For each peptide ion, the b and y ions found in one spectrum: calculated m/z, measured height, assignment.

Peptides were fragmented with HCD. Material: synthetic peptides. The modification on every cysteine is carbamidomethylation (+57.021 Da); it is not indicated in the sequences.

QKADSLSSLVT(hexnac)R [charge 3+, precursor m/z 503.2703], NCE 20
175.119 [3] y1
257.161 [2] b2
322.174 [14] b6(2+)
328.198 [7] b3
346.203 [2] y4(2+)
365.690 [18] b7(2+)
409.206 [11] b8(2+)
433.235 [2] y6(2+)
443.225 [9] b4
465.748 [22] b9(2+)
479.246 [21] y2
515.282 [6] b10(2+)
530.257 [7] b5
578.314 [100] y3
626.325 [28] y10(2+)
643.341 [26] b6
691.398 [20] y4
730.373 [14] b7
778.430 [35] y5
817.405 [14] b8
865.463 [25] y6
930.489 [3] b9

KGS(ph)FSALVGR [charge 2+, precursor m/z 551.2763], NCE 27
175.119 [20] y1
186.124 [75] b2
232.140 [41] y2
331.209 [28] y3
353.122 [16] b3
444.293 [29] y4
515.330 [34] y5
587.223 [7] b5
602.362 [77] y6
658.260 [6] b6
749.430 [100] y7
771.344 [15] b7
870.412 [22] b8
916.429 [30] y8
927.434 [8] b9
973.450 [29] y9

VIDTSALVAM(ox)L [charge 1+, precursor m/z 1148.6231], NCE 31
213.160 [6] b2
279.137 [13] y2
328.187 [9] b3
350.174 [22] y3
429.234 [7] b4
587.304 [100] b6
700.388 [50] b7
799.456 [19] b8
870.493 [16] b9

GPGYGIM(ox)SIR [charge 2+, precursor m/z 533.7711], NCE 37
155.081 [100] b2
175.119 [34] y1
212.103 [81] b3
288.203 [7] y2
375.166 [7] b4
375.235 [22] y3
428.223 [3] y7(2+)
505.260 [12] y9(2+)
522.270 [20] y4
635.354 [14] y5
692.376 [80] y6
855.439 [32] y7
912.461 [58] y8

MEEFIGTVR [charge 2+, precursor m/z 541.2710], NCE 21
175.119 [4] y1
261.090 [79] b2
274.187 [4] y2
375.235 [6] y3
390.133 [35] b3
411.229 [3] y7(2+)
432.257 [73] y4
475.751 [4] y8(2+)
537.201 [26] b4
545.341 [43] y5
650.285 [19] b5
692.409 [43] y6
707.307 [2] b6
808.355 [1] b7
821.452 [100] y7
950.494 [25] y8

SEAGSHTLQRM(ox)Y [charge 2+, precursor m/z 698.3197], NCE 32
182.081 [3] y1
217.082 [100] b2
285.119 [1] b6(2+)
288.119 [24] b3
329.117 [10] y2
345.140 [11] b4
432.173 [8] b5
482.737 [44] y7(2+)
485.218 [27] y3
526.253 [18] y8(2+)
534.265 [42] b10(2+)
554.764 [35] y9(2+)
569.231 [33] b6
590.282 [91] y10(2+)
607.783 [26] b11(2+)
613.276 [38] y4
654.804 [10] y11(2+)
670.279 [32] b7
726.360 [42] y5
783.363 [13] b8
827.408 [65] y6
911.422 [12] b9
964.467 [27] y7
1051.499 [9] y8
1067.523 [3] b10
1108.520 [16] y9
1179.557 [13] y10

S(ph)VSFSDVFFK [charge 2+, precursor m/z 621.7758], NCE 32
147.113 [54] y1
267.074 [14] b2
294.181 [65] y2
354.106 [6] b3
441.250 [46] y3
540.318 [28] y4
655.345 [17] y5
742.377 [100] y6
889.445 [39] y7
976.477 [71] y8

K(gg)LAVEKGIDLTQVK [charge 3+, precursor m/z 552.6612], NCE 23
147.113 [5] y1
246.181 [2] y2
356.229 [20] b2
392.240 [3] b6(2+)
420.751 [3] b7(2+)
427.266 [10] b3
437.256 [2] y8(2+)
475.287 [6] y4
477.293 [14] b8(2+)
501.303 [7] y9(2+)
526.335 [7] b4
534.806 [14] b9(2+)
565.824 [11] y10(2+)
588.372 [10] y5
591.348 [4] b10(2+)
615.359 [20] y11(2+)
641.872 [3] b11(2+)
650.877 [100] y12(2+)
655.377 [12] b5
703.398 [29] y6
705.901 [5] b12(2+)
707.419 [16] y13(2+)
755.435 [7] b13(2+)
783.472 [5] b6
816.483 [3] y7
840.494 [3] b7
873.504 [14] y8

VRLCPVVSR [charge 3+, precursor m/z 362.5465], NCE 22
175.119 [7] y1
181.113 [2] y3(2+)
256.177 [4] b2
262.151 [16] y2
265.149 [12] b4(2+)
279.174 [21] y5(2+)
313.676 [14] b5(2+)
361.219 [100] y3
363.210 [6] b6(2+)
369.261 [6] b3
460.288 [12] y4
493.782 [2] y8(2+)
529.292 [62] b4
557.341 [20] y5
626.344 [1] b5
725.413 [4] b6

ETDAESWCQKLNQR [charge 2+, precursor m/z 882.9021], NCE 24
175.119 [7] y1
303.178 [5] y2
346.124 [6] b3
417.162 [6] b4
417.220 [40] y3
530.305 [38] y4
546.204 [20] b5
566.788 [7] y8(2+)
610.304 [53] y9(2+)
633.236 [7] b6
658.399 [20] y5
674.825 [22] y10(2+)
710.344 [100] y11(2+)
767.857 [29] y12(2+)
786.458 [23] y6
818.381 [35] y13(2+)
946.489 [49] y7
1132.568 [24] y8
1219.600 [47] y9

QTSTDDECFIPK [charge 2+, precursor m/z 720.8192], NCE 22
147.113 [3] y1
230.114 [16] b2
244.166 [100] y2
317.146 [1] b3
357.250 [9] y3
418.193 [1] b4
504.318 [3] y4
533.220 [2] b5
562.750 [3] y9(2+)
606.266 [4] y10(2+)
656.790 [2] y11(2+)
664.349 [7] y5
777.290 [1] b7
793.391 [6] y6
908.418 [10] y7
1023.445 [11] y8
1084.389 [1] b9
1124.493 [5] y9
1197.473 [6] b10
1211.525 [17] y10
1312.573 [2] y11

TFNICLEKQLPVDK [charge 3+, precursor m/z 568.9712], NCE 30
147.113 [9] y1
249.123 [21] b2
262.140 [17] y2
361.208 [3] y3
363.166 [5] b3
414.253 [3] y7(2+)
458.261 [43] y4
476.250 [1] b4
535.316 [3] y9(2+)
571.345 [8] y5
615.332 [31] y10(2+)
671.874 [26] y11(2+)
699.404 [7] y6
728.895 [100] y12(2+)
802.429 [19] y13(2+)
827.499 [7] y7
956.541 [8] y8
1069.625 [7] y9
1229.656 [10] y10

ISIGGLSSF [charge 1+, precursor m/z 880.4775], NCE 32
166.086 [30] y1
201.123 [58] b2
253.118 [48] y2
314.207 [4] b3
340.150 [41] y3
371.229 [10] b4
428.250 [100] b5
510.256 [6] y5
541.334 [12] b6
567.277 [19] y6
628.366 [7] b7
680.361 [16] y7
715.398 [3] b8
767.393 [3] y8